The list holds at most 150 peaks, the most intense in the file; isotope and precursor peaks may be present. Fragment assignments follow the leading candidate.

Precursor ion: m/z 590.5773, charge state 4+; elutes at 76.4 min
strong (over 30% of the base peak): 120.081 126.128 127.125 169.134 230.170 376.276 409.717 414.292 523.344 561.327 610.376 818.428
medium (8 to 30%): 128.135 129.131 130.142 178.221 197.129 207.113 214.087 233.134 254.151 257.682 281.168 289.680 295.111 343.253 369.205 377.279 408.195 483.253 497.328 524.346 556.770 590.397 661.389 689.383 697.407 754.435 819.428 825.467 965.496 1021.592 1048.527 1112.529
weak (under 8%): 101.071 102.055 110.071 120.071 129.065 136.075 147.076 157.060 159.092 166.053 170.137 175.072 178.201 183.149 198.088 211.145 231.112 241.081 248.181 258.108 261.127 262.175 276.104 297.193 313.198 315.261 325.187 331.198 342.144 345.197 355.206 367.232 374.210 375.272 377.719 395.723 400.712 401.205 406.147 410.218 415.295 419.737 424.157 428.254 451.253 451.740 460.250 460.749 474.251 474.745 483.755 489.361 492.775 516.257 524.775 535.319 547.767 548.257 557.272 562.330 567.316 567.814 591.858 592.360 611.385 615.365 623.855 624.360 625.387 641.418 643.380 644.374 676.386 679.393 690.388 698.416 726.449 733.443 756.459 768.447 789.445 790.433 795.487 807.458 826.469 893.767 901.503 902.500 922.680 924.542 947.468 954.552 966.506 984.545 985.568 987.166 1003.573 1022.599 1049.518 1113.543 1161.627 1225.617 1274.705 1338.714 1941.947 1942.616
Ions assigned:
101.071  immonium Q
102.055  immonium E
120.081  immonium F
126.128  reporter
127.125  reporter
128.135  reporter
129.065  internal-GA
129.131  reporter
130.142  reporter
147.076  internal-SS-CO
157.060  internal-SS-H2O
169.134  internal-PV-CO
170.137  internal-PV-CO+i
175.072  internal-SS
183.149  internal-LP-CO
197.129  internal-PV
211.145  internal-LP
230.170  whole tag
254.151  internal-PVG
258.108  internal-QE
261.127  internal-M[+15.9949]I
262.175  y2^2
295.111  internal-FM[+15.9949]
315.261  a1
325.187  internal-PVGA
343.253  b1
367.232  internal-LPVG
374.210  internal-M[+15.9949]IL
376.276  y1
377.279  y1+i
408.195  internal-FM[+15.9949]I
414.292  b2
415.295  b2+i
424.157  internal-EFM[+15.9949]
497.328  b3-CH4SO
523.344  y2
524.346  y2+i
561.327  b3
562.330  b3+i
610.376  y3
625.387  b4-CH4SO
661.389  a4
679.393  y4-H2O
689.383  b4
690.388  b4+i
697.407  y4
698.416  y4+i
754.435  b5-CH4SO
768.447  y5
790.433  a5
807.458  y6-H2O
818.428  b5
819.428  b5+i
825.467  y6
826.469  y6+i
901.503  b6-CH4SO
902.500  b6-CH4SO+i
924.542  y7
965.496  b6
966.506  b6+i
1003.573  y8-H2O
1021.592  y8
1022.599  y8+i
1048.527  b7-CH4SO
1112.529  b7
1225.617  b8
1274.705  b9-CH4SO
Suggested sequence: [+229.1629]-LAM[+15.9949]QEFM[+15.9949]ILPVGASSFK[+229.1629] (prob. 99%)
Precursor error: +2.9 ppm; Intensity explained: 70%; Neutral mass: 2358.280 Da; Residues the ladder does not order: none

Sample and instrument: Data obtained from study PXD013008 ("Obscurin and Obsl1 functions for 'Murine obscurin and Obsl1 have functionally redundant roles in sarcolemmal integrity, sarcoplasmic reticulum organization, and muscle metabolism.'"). The analysed material came from Mus musculus. Proteins were cut into peptides with trypsin. These are HCD spectra acquired on LTQ Orbitrap Elite.